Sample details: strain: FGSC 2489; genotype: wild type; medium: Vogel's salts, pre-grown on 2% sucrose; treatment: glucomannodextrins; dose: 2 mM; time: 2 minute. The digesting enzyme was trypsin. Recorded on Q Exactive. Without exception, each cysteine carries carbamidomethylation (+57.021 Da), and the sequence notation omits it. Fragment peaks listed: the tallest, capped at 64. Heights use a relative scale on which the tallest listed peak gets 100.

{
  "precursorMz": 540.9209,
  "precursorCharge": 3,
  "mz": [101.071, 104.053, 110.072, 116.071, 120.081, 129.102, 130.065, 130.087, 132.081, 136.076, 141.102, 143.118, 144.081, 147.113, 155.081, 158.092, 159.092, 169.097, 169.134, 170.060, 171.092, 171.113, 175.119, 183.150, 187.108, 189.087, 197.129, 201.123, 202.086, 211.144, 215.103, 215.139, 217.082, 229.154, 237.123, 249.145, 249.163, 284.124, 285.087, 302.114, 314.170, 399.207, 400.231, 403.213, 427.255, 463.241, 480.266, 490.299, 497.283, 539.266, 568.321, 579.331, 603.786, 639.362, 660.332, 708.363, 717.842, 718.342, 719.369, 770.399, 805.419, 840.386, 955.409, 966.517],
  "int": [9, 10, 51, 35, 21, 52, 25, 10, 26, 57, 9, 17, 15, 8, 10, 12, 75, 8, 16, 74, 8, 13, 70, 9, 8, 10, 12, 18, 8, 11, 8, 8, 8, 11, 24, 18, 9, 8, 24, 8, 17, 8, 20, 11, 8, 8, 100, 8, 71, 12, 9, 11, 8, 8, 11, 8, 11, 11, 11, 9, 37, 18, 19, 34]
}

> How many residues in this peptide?
12 residues long.

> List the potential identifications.
WDIEYYRDPAHR
Probability: 0.99

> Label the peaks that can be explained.
175.12 -> y(1)+ | 480.27 -> y(4)+ | 539.27 -> y(8)++ | 603.79 -> y(9)++ | 660.33 -> y(10)++ | 717.84 -> y(11)++ | 302.11 -> b(2)+ | 158.09 -> y(1)-NH3+ | 463.24 -> y(4)-NH3+ | 284.12 -> internal DPA | 110.07 -> immonium H | 136.08 -> immonium Y | 159.09 -> immonium W | 718.34 -> y(11)++ iso1

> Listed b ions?
b2.

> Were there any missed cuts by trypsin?
1, located after R7.

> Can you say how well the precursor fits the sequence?
The calculated m/z equals 540.9233; accordingly, the error equals -4.4 ppm.

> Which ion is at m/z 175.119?
The m/z 175.119 peak is y(1)+, meaning the last residue (R), charge 1+.